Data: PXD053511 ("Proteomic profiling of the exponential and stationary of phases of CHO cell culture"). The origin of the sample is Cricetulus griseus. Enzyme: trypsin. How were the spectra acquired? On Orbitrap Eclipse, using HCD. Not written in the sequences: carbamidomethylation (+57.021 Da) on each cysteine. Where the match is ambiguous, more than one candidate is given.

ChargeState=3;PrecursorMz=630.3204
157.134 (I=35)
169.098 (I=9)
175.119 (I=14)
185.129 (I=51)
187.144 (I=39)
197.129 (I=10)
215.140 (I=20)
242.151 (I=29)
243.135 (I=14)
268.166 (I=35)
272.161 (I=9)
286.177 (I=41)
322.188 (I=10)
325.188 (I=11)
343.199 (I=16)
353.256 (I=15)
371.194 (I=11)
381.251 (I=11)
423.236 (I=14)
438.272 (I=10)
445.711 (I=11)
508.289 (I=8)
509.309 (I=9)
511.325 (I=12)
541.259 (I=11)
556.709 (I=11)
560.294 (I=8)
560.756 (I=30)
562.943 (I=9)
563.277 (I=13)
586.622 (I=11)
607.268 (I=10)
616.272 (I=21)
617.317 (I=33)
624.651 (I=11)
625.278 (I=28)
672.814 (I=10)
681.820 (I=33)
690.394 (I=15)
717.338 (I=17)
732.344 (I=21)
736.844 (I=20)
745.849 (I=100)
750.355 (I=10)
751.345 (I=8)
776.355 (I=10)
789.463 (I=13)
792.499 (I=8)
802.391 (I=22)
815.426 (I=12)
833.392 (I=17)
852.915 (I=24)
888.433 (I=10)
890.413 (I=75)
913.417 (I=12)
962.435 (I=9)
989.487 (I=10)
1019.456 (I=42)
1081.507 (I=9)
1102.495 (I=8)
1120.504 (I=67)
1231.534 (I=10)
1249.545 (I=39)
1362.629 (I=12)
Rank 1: LATLGALETEGTDGHTFR
Match probability: 0.99
Alternatives: none
Chemical formula: C81H129N23O29 | Theoretical neutral mass: 1887.9327 Da | Mass error: +3.6 ppm | Matched intensity: 81% | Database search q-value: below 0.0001 | Residues whose order the peaks leave open: none
Assigned peaks: y14 2+ 745.849, y8 890.413, y10 1120.504, b2 185.129, y9 1019.456, b3 286.177, internal TL-CO 187.144, y11 1249.545, b3-H2O 268.166, a2 157.134, y12 2+ 681.820, y5 617.317, y10 2+ 560.756, internal LGA 242.151, y11 2+ 625.278, y16 2+ 852.915, y15 2+ 802.391, y6 732.344, y11-H2O 2+ 616.272, internal TL 215.140, y14-H2O 2+ 736.844, y7 833.392, y13 2+ 717.338, internal ATLG 343.199, y3 423.236, internal LE 243.135, y1 175.119, y12 1362.629, y8 2+ 445.711, b4-H2O 381.251, internal GALE 371.194, y12-H2O 2+ 672.814, y17 2+ 888.433, internal TL-H2O 197.129, y2 322.188, b5-H2O 438.272, y11-H2O 1231.534, b6-H2O 509.309, internal TLG 272.161, y4 560.294, y10-H2O 1102.495